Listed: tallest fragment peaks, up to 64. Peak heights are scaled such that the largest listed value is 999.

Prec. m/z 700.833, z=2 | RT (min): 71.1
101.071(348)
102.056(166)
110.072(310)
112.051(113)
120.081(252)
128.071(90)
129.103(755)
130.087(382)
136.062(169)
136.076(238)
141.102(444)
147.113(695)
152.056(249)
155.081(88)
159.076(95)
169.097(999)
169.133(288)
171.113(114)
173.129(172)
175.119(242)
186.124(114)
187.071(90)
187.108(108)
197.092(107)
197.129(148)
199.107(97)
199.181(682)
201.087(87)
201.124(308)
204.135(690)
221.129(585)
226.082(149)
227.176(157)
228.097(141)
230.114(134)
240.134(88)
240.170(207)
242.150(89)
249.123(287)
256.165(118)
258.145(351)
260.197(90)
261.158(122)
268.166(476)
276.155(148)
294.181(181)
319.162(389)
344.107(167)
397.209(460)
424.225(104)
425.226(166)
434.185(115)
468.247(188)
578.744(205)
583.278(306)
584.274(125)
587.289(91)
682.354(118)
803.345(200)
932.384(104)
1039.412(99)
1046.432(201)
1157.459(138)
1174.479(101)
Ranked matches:
1) IIQNEGM[Dioxidation]SAMFK (prob. 0.85)
Modified residues: dioxidation on M7 | Calculated mass: 1399.6476 Da | Cleavages seen: 7 of 11 | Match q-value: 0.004 | Protein's organism: Caenorhabditis elegans | Neutral mass: 1399.651 Da | Residues whose order the peaks leave open: G6-A9
Ion assignments: 147.113: y1, 294.181: y2, 425.226: y3, 803.345: y7, 932.384: y8, 1046.432: y9, 1174.479: y10, 227.176: b2, 129.103: y1-H2O, 130.087: y1-NH3, 1157.459: y10-NH3, 578.744: y10-H2O++, 199.181: a2, 101.071: imm(Q), 102.056: imm(E), 120.081: imm(F)

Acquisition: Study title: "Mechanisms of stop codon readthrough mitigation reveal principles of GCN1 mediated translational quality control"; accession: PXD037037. Species in the dataset: Caenorhabditis elegans and Homo sapiens. Enzymatic digestion was performed using trypsin. Acquisition details: instrument Q Exactive HF, fragmentation HCD.